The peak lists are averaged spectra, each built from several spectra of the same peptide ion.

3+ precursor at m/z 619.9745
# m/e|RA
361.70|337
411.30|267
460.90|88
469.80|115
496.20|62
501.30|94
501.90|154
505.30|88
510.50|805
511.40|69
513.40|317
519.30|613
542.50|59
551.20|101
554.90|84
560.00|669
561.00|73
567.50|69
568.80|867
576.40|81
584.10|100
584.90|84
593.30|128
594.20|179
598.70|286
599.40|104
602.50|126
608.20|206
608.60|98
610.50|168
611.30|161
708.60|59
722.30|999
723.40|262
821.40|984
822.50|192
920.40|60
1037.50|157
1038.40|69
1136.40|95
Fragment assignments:
| m/z | ion |
|---|---|
| 361.70 | y6(2+) |
| 411.30 | y7(2+) |
| 460.90 | y8(2+) or b9-18(2+) |
| 469.80 | b9(2+) |
| 519.30 | b10(2+) |
| 608.20 | y5-17 or b12-18(2+) |
| 722.30 | y6 |
| 821.40 | y7 |
| 822.50 | y7 isotope |
| 1037.50 | b10 |
| 1038.40 | b10 isotope |
Likeliest peptide: DHLSNGVNTVVPDSTFR
Reliability: 0.90
Chemical formula: C79H124N24O28
Monoisotopic mass: 1856.9017 Da
Explained intensity: 42%
Backbone bonds with an ion: 3 of 16
Organism: Schizosaccharomyces pombe
Order not shown by the fragments: D1-T9, P12-R17

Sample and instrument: The sample was sourced from Schizosaccharomyces pombe. Frag. method: CID. The fragment scans are low resolution (about ±0.5 m/z).